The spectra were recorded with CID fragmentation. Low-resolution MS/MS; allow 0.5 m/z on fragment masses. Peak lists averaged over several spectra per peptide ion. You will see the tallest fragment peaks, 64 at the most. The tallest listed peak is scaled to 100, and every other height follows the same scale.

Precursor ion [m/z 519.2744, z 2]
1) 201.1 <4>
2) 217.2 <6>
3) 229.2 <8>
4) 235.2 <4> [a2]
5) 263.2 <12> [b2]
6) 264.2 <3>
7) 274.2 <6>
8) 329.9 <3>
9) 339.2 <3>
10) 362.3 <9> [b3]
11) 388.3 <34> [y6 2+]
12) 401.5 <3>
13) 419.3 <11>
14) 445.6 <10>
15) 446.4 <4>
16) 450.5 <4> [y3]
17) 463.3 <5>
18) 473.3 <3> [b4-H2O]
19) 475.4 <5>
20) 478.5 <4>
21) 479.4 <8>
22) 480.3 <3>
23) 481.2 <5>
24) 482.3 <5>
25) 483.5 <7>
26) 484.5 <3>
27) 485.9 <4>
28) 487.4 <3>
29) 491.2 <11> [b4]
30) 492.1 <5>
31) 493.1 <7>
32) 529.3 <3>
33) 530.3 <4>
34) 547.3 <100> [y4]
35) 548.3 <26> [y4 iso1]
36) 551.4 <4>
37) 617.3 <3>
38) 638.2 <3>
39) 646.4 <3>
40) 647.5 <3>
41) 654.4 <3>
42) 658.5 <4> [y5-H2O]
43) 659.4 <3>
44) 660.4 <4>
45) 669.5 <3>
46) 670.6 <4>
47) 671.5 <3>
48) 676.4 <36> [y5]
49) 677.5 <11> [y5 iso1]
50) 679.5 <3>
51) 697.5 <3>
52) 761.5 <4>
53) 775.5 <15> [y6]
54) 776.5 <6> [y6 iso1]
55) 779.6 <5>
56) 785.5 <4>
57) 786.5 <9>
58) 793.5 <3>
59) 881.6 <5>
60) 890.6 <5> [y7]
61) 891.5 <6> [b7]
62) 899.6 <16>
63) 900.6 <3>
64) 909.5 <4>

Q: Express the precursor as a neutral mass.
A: Evaluating 2 × (m/z − 1.00728) gives 1036.534 Da.

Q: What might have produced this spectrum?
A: FDVEPFRK
P(correct): 99%

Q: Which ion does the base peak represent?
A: Peak at m/z 547.3, assigned y4: the last 4 residues (PFRK), charge 1+.